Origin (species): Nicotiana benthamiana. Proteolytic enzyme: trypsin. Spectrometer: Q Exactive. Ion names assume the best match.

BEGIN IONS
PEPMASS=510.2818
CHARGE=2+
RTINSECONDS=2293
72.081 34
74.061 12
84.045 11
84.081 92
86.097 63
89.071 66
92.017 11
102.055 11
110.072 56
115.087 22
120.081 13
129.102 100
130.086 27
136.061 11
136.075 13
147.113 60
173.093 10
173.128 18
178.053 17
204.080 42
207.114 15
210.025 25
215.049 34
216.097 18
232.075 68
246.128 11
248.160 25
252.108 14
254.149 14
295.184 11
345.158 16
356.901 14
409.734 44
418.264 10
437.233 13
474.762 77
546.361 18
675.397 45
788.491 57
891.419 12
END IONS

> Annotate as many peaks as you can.
147.113: y1
248.160: y2
418.264: y4
546.361: y5
675.397: y6
788.491: y7
474.762: y8++
232.075: b2
345.158: b3
437.233: b8++
129.102: y1-H2O
130.086: y1-NH3
204.080: a2
74.061: imm. T
84.045: imm. E-H2O
84.081: imm. K-NH3
86.097: imm. L/I
102.055: imm. E

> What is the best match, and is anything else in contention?
AC(+57.02)LEKGITK (confidence 99%)

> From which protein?
Large ribosomal subunit protein uL18c (LOC104248729, A0A1U7YGV0, Nicotiana sylvestris), residues 171 to 179; number of other genes with the same peptide: 1.